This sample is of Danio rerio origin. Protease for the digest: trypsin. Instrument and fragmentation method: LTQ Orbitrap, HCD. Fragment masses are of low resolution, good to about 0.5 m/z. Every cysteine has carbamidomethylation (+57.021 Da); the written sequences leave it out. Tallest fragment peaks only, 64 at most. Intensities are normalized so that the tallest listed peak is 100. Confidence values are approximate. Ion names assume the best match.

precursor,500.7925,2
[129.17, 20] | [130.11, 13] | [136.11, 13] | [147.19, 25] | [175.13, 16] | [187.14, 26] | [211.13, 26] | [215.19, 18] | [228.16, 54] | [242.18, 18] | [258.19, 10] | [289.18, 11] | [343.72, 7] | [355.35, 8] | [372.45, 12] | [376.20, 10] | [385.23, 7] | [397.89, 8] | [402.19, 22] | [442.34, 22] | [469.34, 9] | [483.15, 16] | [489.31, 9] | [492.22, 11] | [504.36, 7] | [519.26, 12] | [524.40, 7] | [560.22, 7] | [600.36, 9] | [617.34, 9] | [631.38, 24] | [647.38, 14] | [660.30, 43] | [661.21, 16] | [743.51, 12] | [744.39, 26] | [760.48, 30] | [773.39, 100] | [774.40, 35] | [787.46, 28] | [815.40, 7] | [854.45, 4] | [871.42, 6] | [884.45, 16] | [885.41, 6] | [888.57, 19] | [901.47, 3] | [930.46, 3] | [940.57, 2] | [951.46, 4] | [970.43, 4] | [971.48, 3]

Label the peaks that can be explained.
129.17	y1-H2O
147.19	y1
211.13	b2-NH3
228.16	b2
289.18	y3
376.20	y4
489.31	y5
660.30	y7
661.21	y7+i
773.39	y8
774.40	y8+i
854.45	b9
884.45	y9-NH3
885.41	y9-NH3+i
901.47	y9

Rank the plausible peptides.
VQIGNISAAK 99%

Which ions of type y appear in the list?
y1, y3, y4, y5, y7, y8 and y9.